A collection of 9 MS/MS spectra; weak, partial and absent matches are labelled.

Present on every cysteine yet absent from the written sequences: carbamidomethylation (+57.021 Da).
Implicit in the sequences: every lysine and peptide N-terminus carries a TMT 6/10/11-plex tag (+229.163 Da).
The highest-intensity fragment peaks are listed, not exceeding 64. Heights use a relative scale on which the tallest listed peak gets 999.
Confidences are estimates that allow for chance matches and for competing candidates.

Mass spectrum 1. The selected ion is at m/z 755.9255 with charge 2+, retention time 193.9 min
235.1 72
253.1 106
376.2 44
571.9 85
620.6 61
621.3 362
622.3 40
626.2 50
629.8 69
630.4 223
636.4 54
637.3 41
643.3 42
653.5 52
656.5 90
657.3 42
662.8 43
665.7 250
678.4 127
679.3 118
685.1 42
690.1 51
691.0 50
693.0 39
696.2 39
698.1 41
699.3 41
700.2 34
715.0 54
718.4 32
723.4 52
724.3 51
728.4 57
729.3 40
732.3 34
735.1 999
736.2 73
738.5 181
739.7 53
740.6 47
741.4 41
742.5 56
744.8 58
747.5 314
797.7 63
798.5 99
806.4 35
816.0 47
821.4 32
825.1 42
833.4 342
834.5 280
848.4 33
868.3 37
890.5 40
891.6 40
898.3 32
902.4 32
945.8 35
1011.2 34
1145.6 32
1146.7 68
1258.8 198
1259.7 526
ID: YIDLVPTNLPH
Confidence: 25%
Could also be: another sequence or form (75%)
Fragment matches:
| m/z | ion |
|---|---|
| 253.1 | y2 |
| 678.4 | y6 |
| 890.5 | y8 |
| 621.3 | b3 |
| 833.4 | b5 |
| 1145.6 | b8 |
| 1258.8 | b9 |
| 235.1 | y2-H2O |
| 622.3 | b3 isotope |

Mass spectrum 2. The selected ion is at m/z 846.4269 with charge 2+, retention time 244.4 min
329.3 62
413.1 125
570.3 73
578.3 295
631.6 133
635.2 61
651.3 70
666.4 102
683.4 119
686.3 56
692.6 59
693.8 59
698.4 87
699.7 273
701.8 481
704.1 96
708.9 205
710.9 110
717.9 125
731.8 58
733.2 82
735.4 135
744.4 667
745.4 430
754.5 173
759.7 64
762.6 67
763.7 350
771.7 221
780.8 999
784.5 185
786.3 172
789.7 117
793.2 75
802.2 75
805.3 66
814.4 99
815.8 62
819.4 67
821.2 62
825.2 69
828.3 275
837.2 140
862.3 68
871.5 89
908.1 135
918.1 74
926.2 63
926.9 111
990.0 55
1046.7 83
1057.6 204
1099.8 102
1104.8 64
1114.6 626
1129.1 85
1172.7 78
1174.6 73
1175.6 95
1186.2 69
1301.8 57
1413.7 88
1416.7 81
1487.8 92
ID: VLQLTSWDEDAW
Confidence: 90%
Fragment matches:
| m/z | ion |
|---|---|
| 635.2 | y5 |
| 821.2 | y6 |
| 908.1 | y7 |
| 329.3 | b1 |
| 570.3 | b3 |
| 683.4 | b4 |
| 784.5 | b5 |
| 871.5 | b6 |
| 1057.6 | b7 |
| 1172.7 | b8 |
| 1301.8 | b9 |
| 1416.7 | b10 |
| 1487.8 | b11 |
| 666.4 | b4-NH3 |
| 837.2 | precursor-H2O 2+ |

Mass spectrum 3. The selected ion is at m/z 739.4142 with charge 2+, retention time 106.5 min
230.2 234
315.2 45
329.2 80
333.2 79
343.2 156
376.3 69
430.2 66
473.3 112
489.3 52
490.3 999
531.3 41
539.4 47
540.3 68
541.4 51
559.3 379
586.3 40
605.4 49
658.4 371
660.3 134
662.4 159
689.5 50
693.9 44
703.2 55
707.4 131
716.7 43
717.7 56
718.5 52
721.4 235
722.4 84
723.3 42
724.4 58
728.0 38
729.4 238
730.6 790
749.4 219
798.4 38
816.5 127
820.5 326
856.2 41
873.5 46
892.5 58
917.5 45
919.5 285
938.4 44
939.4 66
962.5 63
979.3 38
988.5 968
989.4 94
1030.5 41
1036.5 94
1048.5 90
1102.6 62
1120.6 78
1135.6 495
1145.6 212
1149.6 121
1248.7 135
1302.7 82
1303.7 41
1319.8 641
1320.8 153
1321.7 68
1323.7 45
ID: LSEVASGDNK
Confidence: 99%
Fragment matches:
| m/z | ion |
|---|---|
| 376.3 | y1 |
| 490.3 | y2 |
| 605.4 | y3 |
| 662.4 | y4 |
| 749.4 | y5 |
| 820.5 | y6 |
| 919.5 | y7 |
| 1048.5 | y8 |
| 1135.6 | y9 |
| 343.2 | b1 |
| 430.2 | b2 |
| 559.3 | b3 |
| 658.4 | b4 |
| 729.4 | b5 |
| 816.5 | b6 |
| 873.5 | b7 |
| 988.5 | b8 |
| 1102.6 | b9 |
| 473.3 | y2-NH3 |
| 1030.5 | y8-H2O |
| 798.4 | b6-H2O |
| 315.2 | a1 |
| 531.3 | a3 |
| 730.6 | precursor-H2O 2+ |
| 989.4 | b8 isotope |

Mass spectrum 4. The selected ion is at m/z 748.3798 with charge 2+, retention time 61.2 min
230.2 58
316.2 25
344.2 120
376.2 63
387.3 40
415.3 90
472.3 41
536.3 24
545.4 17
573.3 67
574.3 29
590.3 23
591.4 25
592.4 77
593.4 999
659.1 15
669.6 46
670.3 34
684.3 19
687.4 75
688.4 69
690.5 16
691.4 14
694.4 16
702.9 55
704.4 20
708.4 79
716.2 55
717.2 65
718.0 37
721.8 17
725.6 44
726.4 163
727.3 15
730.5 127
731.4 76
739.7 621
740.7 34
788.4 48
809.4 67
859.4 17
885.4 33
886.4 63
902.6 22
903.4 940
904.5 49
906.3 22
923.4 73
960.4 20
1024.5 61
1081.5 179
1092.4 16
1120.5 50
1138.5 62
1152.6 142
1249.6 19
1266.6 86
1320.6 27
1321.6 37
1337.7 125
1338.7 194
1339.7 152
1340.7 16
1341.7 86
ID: NAGTNTDGCK
Confidence: 99%
Fragment matches:
| m/z | ion |
|---|---|
| 376.2 | y1 |
| 536.3 | y2 |
| 593.4 | y3 |
| 708.4 | y4 |
| 809.4 | y5 |
| 923.4 | y6 |
| 1024.5 | y7 |
| 1081.5 | y8 |
| 1152.6 | y9 |
| 344.2 | b1 |
| 415.3 | b2 |
| 472.3 | b3 |
| 573.3 | b4 |
| 687.4 | b5 |
| 788.4 | b6 |
| 903.4 | b7 |
| 960.4 | b8 |
| 1120.5 | b9 |
| 906.3 | y6-NH3 |
| 670.3 | b5-NH3 |
| 885.4 | b7-H2O |
| 886.4 | b7-NH3 |
| 316.2 | a1 |
| 387.3 | a2 |
| 739.7 | precursor-H2O 2+ |
| 574.3 | b4 isotope |
| 904.5 | b7 isotope |

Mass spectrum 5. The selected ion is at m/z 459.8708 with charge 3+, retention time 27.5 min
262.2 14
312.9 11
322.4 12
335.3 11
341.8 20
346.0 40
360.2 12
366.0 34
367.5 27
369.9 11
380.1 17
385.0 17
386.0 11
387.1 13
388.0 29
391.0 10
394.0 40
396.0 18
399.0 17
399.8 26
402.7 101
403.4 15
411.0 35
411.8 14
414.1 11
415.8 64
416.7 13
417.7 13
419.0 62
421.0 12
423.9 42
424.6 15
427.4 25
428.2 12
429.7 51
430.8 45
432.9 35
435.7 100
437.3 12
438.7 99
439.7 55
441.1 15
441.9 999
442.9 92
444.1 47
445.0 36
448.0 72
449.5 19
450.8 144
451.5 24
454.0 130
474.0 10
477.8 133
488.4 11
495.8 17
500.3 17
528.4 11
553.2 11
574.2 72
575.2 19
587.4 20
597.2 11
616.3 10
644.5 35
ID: GDGDCGSTHSR
Confidence: 70%
Could also be: another sequence or form (30%)
Fragment matches:
| m/z | ion |
|---|---|
| 587.4 | y5 |
| 644.5 | y6 |
| 402.7 | y7 2+ |
| 454.0 | precursor-H2O 3+ |

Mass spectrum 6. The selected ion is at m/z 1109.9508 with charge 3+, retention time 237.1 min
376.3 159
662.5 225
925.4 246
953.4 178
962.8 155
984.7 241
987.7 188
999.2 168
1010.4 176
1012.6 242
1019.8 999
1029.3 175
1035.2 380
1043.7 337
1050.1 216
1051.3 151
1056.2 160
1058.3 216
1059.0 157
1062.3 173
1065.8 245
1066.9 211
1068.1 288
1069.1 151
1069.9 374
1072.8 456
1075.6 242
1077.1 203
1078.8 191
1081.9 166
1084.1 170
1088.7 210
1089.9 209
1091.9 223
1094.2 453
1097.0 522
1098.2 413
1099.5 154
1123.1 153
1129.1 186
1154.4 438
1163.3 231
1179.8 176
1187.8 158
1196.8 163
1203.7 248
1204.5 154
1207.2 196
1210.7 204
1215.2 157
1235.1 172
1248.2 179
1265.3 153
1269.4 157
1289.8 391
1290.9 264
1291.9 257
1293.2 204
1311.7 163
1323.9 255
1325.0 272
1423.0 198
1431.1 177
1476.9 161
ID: LSPALDSVVVIVCGGNNISSQQLQELK isolated at M+1
Confidence: 75%
Could also be: another sequence or form (25%)
Fragment matches:
| m/z | ion |
|---|---|
| 376.3 | y1 |
| 987.7 | y6 |
| 1289.8 | y9 |
| 953.4 | y15 2+ |
| 1012.6 | b8 |
| 1210.7 | b10 |
| 1323.9 | b11 |
| 1423.0 | b12 |
| 1019.8 | b18 2+ |
| 1235.1 | b22 2+ |
| 1290.9 | y9 isotope |

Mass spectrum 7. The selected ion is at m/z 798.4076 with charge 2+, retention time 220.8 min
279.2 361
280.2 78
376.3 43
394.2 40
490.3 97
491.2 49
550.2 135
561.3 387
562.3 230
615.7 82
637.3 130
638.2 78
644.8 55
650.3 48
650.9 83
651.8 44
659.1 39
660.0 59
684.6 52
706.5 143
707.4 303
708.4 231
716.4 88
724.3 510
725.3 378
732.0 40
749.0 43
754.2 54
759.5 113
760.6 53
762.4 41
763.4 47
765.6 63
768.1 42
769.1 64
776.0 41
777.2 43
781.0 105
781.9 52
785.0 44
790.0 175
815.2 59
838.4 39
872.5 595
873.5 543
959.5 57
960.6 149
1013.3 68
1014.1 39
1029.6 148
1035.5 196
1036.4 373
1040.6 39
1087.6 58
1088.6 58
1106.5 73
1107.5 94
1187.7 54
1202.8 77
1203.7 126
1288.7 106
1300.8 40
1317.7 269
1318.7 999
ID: LFAPTLSQDDPY
Confidence: 99%
Fragment matches:
| m/z | ion |
|---|---|
| 279.2 | y2 |
| 394.2 | y3 |
| 637.3 | y5 |
| 724.3 | y6 |
| 1035.5 | y9 |
| 1106.5 | y10 |
| 490.3 | b2 |
| 561.3 | b3 |
| 759.5 | b5 |
| 872.5 | b6 |
| 959.5 | b7 |
| 1087.6 | b8 |
| 1202.8 | b9 |
| 1317.7 | b10 |
| 1088.6 | y10-H2O |
| 1300.8 | b10-NH3 |
| 760.6 | b5 isotope |

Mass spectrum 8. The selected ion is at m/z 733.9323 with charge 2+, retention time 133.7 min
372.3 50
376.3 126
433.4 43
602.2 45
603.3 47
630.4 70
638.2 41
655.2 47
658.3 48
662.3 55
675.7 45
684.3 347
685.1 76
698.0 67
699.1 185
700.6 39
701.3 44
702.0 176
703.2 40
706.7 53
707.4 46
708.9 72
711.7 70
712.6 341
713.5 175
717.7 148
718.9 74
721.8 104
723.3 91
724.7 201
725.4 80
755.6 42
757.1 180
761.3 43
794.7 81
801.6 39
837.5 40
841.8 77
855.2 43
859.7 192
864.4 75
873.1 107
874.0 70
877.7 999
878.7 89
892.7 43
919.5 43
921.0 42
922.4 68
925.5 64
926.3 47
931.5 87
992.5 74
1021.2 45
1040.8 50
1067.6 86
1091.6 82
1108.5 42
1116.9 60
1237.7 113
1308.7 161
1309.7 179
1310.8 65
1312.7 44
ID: GITESFQVK
Confidence: 75%
Could also be: another sequence or form (25%)
Fragment matches:
| m/z | ion |
|---|---|
| 376.3 | y1 |
| 603.3 | y3 |
| 837.5 | y5 |
| 1067.6 | y7 |
| 630.4 | b4 |
| 864.4 | b6 |
| 992.5 | b7 |
| 1091.6 | b8 |
| 372.3 | a2 |
| 724.7 | precursor-H2O 2+ |

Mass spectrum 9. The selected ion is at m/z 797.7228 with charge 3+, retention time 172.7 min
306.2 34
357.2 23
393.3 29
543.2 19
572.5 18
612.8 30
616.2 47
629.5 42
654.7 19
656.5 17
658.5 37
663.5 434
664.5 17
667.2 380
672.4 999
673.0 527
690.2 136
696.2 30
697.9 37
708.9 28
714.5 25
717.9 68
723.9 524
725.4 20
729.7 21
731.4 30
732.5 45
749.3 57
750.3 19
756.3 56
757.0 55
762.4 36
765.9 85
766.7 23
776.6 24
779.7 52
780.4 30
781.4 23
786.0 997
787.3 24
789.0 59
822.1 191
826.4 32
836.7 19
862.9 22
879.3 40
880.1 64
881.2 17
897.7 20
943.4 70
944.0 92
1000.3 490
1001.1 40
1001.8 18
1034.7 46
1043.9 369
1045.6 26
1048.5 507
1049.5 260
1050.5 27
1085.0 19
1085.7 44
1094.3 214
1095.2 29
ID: QYQASAHQSIPAMDQLSTW
Confidence: 99%
Fragment matches:
| m/z | ion |
|---|---|
| 306.2 | y2 |
| 393.3 | y3 |
| 749.3 | y6 |
| 1048.5 | y9 |
| 672.4 | b10 2+ |
| 756.3 | b12 2+ |
| 822.1 | b13 2+ |
| 943.4 | b15 2+ |
| 1000.3 | b16 2+ |
| 1043.9 | b17 2+ |
| 1094.3 | b18 2+ |
| 663.5 | b10-H2O 2+ |
| 750.3 | y6 isotope |
| 1049.5 | y9 isotope |

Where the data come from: Sample source (organism): Rattus norvegicus. Liver homogenised, or plasma depleted of six abundant proteins; SDS denaturation, TCEP/iodoacetamide, acetone precipitation, trypsin/LysC digest, TMT labelling, high-pH reversed-phase fractionation into 8 fractions; nanoLC C18 75 cm, Orbitrap Fusion Lumos SPS-MS3. Conditions of this sample: strain: Han Wistar (RjHan:WI); time: 12 weeks on diet; diet: CDAA and CSAA animals mixed in one TMT plex. The peptides come from proteins digested with trypsin. Which instrument and fragmentation? Orbitrap Fusion Lumos and CID. Expect fragment mass errors of up to 0.5 m/z.